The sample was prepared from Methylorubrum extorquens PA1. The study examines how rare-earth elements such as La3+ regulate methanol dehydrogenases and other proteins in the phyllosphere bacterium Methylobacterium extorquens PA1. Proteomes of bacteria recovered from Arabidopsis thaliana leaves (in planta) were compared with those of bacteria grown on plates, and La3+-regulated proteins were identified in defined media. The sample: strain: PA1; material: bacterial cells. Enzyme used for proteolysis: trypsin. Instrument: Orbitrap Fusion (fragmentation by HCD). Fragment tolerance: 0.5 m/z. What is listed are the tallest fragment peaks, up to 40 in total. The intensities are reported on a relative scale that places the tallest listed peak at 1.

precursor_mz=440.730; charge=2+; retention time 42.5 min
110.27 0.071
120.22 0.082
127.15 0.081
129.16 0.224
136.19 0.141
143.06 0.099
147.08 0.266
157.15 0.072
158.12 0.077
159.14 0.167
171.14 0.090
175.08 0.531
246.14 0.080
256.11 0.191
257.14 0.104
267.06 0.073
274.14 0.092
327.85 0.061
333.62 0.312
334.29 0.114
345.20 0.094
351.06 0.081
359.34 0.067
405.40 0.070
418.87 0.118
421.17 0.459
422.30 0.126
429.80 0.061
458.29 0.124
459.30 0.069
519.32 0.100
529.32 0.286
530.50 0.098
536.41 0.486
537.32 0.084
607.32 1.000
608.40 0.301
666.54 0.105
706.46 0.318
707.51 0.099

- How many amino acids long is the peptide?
  8 residues.

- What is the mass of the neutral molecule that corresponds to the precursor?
  879.445 Da, calculated as (m/z − 1.00728) × 2.

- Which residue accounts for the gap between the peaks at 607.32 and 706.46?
  Between the peaks lies a gap of 99.14, matching valine (V), for which the residue mass is 99.07.

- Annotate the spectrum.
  {"y3": 421.17, "y4": 536.41, "y5": 607.32, "y6": 706.46, "b4": 345.20, "y1-NH3": 158.12, "b3-H2O": 256.11, "a2": 147.08, "a3": 246.14, "y1 or b2": 175.08, "b3 or y2": 274.14, "imm. F": 120.22, "y3 13C": 422.30, "y4 13C": 537.32, "y5 13C": 608.40, "y6 13C": 707.51}

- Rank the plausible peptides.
  SSVADFVR (confidence 99%)

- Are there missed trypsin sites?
  None were missed.

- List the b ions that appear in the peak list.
  b4.

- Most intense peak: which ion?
  At m/z 607.32 the ion is y5, which denotes the last 5 residues (ADFVR), charge 1+.

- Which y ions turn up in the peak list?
  y3, y4, y5 and y6.